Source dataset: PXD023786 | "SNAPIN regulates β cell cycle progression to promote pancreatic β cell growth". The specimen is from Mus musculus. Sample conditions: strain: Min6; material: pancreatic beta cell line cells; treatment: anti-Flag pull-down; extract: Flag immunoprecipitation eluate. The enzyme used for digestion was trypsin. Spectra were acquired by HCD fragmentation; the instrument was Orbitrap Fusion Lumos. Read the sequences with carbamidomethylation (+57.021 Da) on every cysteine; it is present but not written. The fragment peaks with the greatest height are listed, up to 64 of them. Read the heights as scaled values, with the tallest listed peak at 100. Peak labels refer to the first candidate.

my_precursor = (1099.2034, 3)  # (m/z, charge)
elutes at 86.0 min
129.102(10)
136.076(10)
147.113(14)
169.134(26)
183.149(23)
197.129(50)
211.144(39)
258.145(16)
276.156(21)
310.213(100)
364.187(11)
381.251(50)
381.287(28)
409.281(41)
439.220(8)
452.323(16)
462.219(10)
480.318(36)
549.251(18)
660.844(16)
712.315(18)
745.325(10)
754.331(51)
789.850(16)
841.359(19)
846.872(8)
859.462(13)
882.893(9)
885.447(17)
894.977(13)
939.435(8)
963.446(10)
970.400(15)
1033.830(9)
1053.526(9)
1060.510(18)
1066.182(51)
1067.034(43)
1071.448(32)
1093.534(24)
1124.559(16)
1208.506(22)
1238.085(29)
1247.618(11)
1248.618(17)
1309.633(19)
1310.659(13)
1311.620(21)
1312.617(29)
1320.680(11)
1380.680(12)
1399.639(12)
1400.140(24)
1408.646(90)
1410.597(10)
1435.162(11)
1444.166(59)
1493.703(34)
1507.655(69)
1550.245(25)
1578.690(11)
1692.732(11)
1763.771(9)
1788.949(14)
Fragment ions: 129.102 (y1-H2O+); 136.076 (immonium Y); 147.113 (y1+); 169.134 (a2+); 183.149 (PL-CO internal); 197.129 (b2+); 211.144 (PL internal); 258.145 (y2-H2O+); 276.156 (y2+); 310.213 (b3+); 381.251 (PLVA internal); 381.287 (a4+); 409.281 (b4+); 452.323 (a5+); 462.219 (y4+); 480.318 (b5+); 549.251 (y5+); 660.844 (b12++); 712.315 (y6+); 745.325 (y13-H2O++); 754.331 (y13++); 789.850 (y14++); 841.359 (y7+); 846.872 (y15++); 859.462 (b16++); 894.977 (b17++); 970.400 (y8+); 1033.830 (y28+++); 1066.182 (y29+++); 1071.448 (y9+); 1093.534 (precursor-NH3+++); 1208.506 (y10+); 1238.085 (y22++); 1320.680 (b12+); 1399.639 (y25-H2O++); 1400.140 (y25-NH3++); 1408.646 (y25++); 1410.597 (y12+); 1435.162 (y26-H2O++); 1444.166 (y26++); 1493.703 (y27++); 1507.655 (y13+); 1550.245 (y28++); 1578.690 (y14+); 1692.732 (y15+); 1763.771 (y16+); 1788.949 (b17+)
Shortlist:
* VPLVAPEDLRDDVIANAPTTHTEEYSGEEK: 99%
Chemical formula: C142H223N37O53
Calculated monoisotopic mass: 3294.5892 Da
Matched intensity: 82%
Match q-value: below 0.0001
Source protein: Protein arginine N-methyltransferase 5 (Prmt5, Q8CIG8)
Location: 155-184
Organism: Mus musculus
Observed mass: 3294.588 Da